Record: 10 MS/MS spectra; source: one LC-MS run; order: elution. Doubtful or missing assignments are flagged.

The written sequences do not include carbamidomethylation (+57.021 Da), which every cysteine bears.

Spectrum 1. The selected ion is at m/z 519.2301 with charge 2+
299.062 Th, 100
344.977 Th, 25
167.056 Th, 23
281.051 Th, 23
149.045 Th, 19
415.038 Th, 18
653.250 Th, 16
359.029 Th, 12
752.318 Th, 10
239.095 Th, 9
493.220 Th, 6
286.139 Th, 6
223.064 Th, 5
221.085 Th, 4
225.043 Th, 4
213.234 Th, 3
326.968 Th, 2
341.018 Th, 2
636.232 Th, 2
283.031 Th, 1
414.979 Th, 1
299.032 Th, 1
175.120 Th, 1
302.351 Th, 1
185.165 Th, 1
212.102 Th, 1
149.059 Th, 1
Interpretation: GDIVCGCTR
Match probability: 0.90
Explained intensity: 13%
Cleavages seen: 4 of 8
From protein: Aspartate--tRNA ligase, mitochondrial (MSD1, P15179)
What each peak is: 175.120 [y1], 493.220 [y4], 653.250 [y5], 752.318 [y6], 286.139 [b3]

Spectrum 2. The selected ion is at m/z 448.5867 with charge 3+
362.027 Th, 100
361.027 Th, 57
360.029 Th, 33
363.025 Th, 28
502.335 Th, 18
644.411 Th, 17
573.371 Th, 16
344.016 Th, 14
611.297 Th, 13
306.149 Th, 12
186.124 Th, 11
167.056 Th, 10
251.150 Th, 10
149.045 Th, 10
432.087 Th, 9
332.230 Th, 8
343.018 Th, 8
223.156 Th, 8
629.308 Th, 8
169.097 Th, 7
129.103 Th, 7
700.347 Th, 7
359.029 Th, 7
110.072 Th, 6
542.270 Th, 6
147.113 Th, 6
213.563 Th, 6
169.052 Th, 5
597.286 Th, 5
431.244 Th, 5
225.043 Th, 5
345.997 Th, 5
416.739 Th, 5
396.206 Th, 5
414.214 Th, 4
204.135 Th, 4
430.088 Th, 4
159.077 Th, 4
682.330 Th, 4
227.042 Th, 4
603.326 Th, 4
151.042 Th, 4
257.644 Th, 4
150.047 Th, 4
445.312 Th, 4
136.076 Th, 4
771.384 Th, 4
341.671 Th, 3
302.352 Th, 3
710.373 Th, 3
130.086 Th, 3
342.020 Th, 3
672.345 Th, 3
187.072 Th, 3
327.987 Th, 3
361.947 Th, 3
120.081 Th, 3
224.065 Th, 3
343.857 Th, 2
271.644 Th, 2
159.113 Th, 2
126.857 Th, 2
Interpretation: SRDTVGPWKLGK
Match probability: 0.50
What each peak is: 147.113 [y1], 204.135 [y2], 159.113 [y3 2+], 445.312 [y4], 223.156 [y4 2+], 129.103 [y1-H2O], 130.086 [y1-NH3], 186.124 [y2-H2O]

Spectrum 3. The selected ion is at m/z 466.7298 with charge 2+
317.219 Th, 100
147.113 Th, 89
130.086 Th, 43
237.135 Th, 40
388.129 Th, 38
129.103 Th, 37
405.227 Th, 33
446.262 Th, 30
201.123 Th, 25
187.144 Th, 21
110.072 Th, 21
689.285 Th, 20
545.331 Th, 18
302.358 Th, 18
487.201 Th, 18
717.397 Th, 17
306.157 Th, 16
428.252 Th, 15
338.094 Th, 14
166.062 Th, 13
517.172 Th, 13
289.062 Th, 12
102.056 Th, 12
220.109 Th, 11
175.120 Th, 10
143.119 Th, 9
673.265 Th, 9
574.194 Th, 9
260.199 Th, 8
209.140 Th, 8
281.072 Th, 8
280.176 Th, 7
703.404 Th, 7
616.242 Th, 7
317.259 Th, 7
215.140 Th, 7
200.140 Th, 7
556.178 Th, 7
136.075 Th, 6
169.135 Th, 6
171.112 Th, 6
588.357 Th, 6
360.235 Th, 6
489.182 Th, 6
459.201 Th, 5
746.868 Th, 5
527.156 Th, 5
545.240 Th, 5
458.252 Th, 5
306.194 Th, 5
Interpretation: no peptide assigned

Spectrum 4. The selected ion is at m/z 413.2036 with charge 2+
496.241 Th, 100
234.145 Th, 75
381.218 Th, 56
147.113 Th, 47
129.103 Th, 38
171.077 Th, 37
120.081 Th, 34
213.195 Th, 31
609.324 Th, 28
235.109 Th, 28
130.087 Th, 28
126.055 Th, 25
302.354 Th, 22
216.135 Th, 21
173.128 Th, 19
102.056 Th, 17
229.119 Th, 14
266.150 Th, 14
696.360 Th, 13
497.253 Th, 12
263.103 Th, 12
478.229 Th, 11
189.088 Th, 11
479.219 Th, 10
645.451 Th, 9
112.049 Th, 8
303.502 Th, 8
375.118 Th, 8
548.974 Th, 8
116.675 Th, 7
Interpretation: ESLDFSK
Match probability: 0.99
Explained intensity: 71%
Cleavages seen: 6 of 6
From protein: DNA-directed RNA polymerase, mitochondrial (RPO41, P13433)
What each peak is: 147.113 [y1], 234.145 [y2], 381.218 [y3], 496.241 [y4], 609.324 [y5], 696.360 [y6], 129.103 [y1-H2O], 130.087 [y1-NH3], 216.135 [y2-H2O], 478.229 [y4-H2O], 102.056 [a1], 189.088 [a2], 229.119 [int. LD], 235.109 [int. FS], 263.103 [int. DF], 120.081 [F immonium]

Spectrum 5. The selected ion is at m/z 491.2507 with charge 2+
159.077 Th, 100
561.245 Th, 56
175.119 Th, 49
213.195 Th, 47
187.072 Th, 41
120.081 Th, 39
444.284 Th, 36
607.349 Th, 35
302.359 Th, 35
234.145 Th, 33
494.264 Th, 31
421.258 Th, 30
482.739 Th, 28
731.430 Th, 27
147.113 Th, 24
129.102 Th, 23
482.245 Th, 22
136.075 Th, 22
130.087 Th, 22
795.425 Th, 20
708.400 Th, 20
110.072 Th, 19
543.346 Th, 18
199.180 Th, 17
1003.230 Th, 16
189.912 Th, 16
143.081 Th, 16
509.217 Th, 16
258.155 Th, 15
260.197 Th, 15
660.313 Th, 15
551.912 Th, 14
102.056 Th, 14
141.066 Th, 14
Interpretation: DASTLSM[+15.9949]LK
Match probability: 0.98
Explained intensity: 45%
Cleavages seen: 6 of 8
From protein: ABC1 family protein YPL109C, mitochondrial (YPL109C, Q02981)
What each peak is: 147.113 [y1], 260.197 [y2], 494.264 [y4], 607.349 [y5], 708.400 [y6], 795.425 [y7], 187.072 [b2], 129.102 [y1-H2O], 130.087 [y1-NH3], 543.346 [y5-CH4SO], 731.430 [y7-CH4SO], 159.077 [a2], 482.245 [p-H2O 2+], 482.739 [p-NH3 2+]

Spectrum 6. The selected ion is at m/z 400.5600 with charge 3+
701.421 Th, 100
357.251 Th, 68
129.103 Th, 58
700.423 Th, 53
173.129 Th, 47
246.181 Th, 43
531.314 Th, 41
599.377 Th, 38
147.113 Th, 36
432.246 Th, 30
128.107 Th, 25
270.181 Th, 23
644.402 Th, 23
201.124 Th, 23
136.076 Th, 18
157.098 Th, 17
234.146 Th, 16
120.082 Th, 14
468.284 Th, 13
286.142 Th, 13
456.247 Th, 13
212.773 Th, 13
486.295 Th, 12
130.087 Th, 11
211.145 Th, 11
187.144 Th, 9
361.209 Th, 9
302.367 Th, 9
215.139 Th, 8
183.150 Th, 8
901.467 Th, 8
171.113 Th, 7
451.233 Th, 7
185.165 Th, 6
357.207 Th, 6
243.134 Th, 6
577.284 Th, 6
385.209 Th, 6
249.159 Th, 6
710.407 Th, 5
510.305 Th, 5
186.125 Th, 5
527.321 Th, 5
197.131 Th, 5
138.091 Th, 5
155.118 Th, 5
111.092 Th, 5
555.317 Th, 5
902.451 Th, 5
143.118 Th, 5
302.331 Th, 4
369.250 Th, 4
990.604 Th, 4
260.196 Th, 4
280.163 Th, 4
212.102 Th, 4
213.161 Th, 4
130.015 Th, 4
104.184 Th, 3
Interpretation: LGKPNLDIDSK
Match probability: 0.90
Explained intensity: 17%
Cleavages seen: 6 of 10
From protein: DNA polymerase gamma (MIP1, P15801)
What each peak is: 147.113 [y1], 234.146 [y2], 577.284 [y5], 901.467 [y8], 451.233 [y8 2+], 171.113 [b2], 510.305 [b5], 129.103 [y1-H2O], 130.087 [y1-NH3], 143.118 [a2]
Likely interfering peptide: VTIEPIK (2+), giving 201.124 [b2], 260.196 [y2], 357.251 [y3], 486.295 [y4], 599.377 [y5], 700.423 [y6]

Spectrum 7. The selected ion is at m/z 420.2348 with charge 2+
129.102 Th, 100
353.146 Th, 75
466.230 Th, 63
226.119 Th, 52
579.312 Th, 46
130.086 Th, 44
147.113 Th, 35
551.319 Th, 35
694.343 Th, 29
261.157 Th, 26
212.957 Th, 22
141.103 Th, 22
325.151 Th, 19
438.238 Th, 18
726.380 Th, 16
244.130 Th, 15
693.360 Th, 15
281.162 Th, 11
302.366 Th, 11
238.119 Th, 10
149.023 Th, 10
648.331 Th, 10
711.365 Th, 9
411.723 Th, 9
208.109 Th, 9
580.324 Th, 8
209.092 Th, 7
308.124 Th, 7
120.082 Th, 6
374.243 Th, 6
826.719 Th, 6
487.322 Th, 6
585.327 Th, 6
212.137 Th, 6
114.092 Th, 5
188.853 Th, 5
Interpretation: no confident match

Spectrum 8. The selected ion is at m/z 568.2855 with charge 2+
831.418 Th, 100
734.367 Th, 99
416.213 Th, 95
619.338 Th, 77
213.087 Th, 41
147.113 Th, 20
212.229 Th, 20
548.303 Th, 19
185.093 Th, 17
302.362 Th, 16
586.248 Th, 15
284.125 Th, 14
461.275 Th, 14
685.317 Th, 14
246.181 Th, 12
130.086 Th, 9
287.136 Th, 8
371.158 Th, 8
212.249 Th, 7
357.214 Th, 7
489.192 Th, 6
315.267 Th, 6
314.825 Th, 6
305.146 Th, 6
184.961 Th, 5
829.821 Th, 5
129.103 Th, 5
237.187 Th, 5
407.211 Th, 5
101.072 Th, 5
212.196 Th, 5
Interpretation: unknown

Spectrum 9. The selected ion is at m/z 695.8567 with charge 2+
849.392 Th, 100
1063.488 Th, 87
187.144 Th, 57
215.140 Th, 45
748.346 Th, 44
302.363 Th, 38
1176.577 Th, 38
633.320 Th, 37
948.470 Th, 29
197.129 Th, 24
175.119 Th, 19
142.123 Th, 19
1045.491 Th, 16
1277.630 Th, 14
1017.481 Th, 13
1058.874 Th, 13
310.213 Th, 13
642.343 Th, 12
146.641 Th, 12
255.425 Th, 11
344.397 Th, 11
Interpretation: no confident match

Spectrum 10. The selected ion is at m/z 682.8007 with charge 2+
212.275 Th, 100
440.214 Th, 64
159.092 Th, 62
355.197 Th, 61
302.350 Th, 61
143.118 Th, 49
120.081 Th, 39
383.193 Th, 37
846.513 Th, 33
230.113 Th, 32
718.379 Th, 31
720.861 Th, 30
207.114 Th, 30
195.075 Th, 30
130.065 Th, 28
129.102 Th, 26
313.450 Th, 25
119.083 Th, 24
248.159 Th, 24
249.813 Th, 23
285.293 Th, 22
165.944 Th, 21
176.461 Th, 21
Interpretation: no peptide assigned

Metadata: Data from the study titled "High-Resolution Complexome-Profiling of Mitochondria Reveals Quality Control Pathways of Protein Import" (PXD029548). The sample was prepared from Saccharomyces cerevisiae. Conditions of this sample: material: isolated mitochondria; extract: digitonin-solubilised protein complexes, blue native gel slice; fraction: gel slice 113. Proteolysis: trypsin. What were the spectra measured on? Orbitrap Exploris 480.